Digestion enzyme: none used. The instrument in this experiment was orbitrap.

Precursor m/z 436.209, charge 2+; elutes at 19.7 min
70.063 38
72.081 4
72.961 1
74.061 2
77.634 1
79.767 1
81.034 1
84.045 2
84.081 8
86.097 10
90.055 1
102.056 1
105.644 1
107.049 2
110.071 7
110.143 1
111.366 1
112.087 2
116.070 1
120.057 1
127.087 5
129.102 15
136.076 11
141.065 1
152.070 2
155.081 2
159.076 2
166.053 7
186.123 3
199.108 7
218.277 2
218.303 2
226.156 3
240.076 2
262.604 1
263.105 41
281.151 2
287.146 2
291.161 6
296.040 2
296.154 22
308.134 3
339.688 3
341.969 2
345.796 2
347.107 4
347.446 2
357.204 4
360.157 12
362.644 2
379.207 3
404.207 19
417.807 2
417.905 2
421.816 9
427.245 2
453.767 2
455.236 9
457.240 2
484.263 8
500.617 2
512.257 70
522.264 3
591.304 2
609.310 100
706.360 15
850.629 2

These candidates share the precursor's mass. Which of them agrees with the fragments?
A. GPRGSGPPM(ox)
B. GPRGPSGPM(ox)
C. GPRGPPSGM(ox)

A

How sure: confident
Identified fragments: imm. P 70.063; y1-CH4SO+ 102.056; imm. R-NH3 112.087; a2+ 127.087; b2+ 155.081; y1+ 166.053; y2-CH4SO+ 199.108; y2+ 263.105; b7-H2O++ 296.154; y3+ 360.157; precursor-CH4SO++ 404.207; b5+ 455.236; a6+ 484.263; b6+ 512.257; b7-H2O+ 591.304; b7+ 609.310; b8+ 706.360